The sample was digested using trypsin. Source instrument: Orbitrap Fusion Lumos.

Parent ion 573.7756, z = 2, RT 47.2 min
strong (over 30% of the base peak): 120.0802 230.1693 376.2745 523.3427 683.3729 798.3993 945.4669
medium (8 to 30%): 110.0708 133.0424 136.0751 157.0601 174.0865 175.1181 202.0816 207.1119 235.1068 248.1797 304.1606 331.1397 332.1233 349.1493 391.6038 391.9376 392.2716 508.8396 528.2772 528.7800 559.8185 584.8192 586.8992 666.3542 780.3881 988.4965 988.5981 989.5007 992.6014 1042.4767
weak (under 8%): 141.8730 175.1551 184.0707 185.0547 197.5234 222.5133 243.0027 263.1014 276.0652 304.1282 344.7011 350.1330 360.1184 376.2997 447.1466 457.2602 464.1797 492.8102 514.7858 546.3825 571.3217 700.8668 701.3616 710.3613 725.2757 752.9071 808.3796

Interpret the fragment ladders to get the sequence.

Neutral precursor mass: 1145.537 Da, from m/z 573.7756 at charge 2+.

y ladder, starting at 19.018 for water plus a proton, read from the C-terminus:
y1 376.2745: +357.2567 = K(+229.16)
y2 523.3427: +147.0682 = F
y3 683.3729: +160.0302 = C(+57.02)
y4 798.3993: +115.0264 = D
y5 945.4669: +147.0676 = F
What remains between the final y ion and the whole peptide (MH+)? 201.08 = tentatively N + S, order unknown

Take a proton (1.007) as the start and read the b series from the N-terminus:
b2 202.0816: +201.0743 = tentatively N + S, order unknown
b3 349.1493: +147.0677 = F
b4 464.1797: +115.0304 = D
Last b ion to MH+ minus water: 664.35 = a gap that this step does not resolve

What the steps support is <201.0743>FDC[+57.0215]FK[+229.1629]; they leave the rest open.

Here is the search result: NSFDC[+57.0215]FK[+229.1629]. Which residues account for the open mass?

NS accounts for the 201.0743 gap (calc. 201.075).
Its calculated mass is 1145.538 Da, and the precursor gives 1145.537.

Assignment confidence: confident, 98%
Peak annotations: 798.3993 -> y4 | 376.2745 -> y1 | 683.3729 -> y3 | 523.3427 -> y2 | 230.1693 -> cleaved tag | 120.0802 -> imm. F | 945.4669 -> y5 | 174.0865 -> a2 | 202.0816 -> b2 | 331.1397 -> b3-H2O | 349.1493 -> b3 | 207.1119 -> internal-SF-CO | 332.1233 -> b3-NH3 | 133.0424 -> imm. C(cam) | 780.3881 -> y4-H2O | 235.1068 -> internal-SF | 350.1330 -> internal-SFD | 184.0707 -> b2-H2O | 447.1466 -> b4-NH3 | 263.1014 -> internal-FD | 185.0547 -> b2-NH3 | 276.0652 -> internal-DC[+57.0215] | 464.1797 -> b4